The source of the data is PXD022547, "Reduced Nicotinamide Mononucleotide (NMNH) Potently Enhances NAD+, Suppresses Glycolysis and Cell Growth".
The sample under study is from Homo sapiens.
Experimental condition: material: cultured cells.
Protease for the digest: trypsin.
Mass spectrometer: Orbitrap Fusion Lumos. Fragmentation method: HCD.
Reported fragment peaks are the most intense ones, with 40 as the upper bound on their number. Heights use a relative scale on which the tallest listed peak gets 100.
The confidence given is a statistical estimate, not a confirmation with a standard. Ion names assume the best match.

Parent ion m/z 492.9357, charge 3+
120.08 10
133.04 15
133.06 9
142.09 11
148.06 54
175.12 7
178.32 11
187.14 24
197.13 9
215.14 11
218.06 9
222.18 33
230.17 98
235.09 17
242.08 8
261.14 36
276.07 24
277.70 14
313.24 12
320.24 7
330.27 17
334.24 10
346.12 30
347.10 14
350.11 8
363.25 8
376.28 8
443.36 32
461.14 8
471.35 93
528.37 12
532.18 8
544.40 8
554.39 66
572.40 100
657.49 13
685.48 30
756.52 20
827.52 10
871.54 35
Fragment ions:
| m/z | ion |
|---|---|
| 572.40 | b_3 |
| 230.17 | whole tag |
| 471.35 | b_2 |
| 554.39 | b_3-H2O |
| 148.06 | y_1 |
| 261.14 | y_2 |
| 871.54 | b_6 |
| 443.36 | a_2 |
| 346.12 | internal-C(+57.02)GQ |
| 685.48 | b_4 |
| 187.14 | internal-IT-CO |
| 276.07 | internal-DC(+57.02) |
| 756.52 | b_5 |
| 330.27 | a_1 |
| 133.04 | imm(C(cam)) |
| 277.70 | b_3-H2O^2 |
| 347.10 | internal-ADC(+57.02) |
| 657.49 | a_4 |
| 215.14 | internal-IT |
| 334.24 | b_4-H2O^2 |
| 197.13 | internal-IT-H2O |
| 218.06 | internal-C(+57.02)G |
| 461.14 | internal-DC(+57.02)GQ |
| 544.40 | a_3 |
Sequences that fit:
* K(+229.16)ITIADC(+57.02)GQLE: 0.95
Modifications: a TMT 6/10/11-plex tag on K1 and carbamidomethylation on C7
Molecular formula: C60[13C]4H110N15[15N]O21S
Precursor error: -0.3 ppm
Cleavages seen: 7 of 10
Organism: Homo sapiens
Observed mass: 1475.785 Da
Order taken from the database: K1-I2, C7-Q9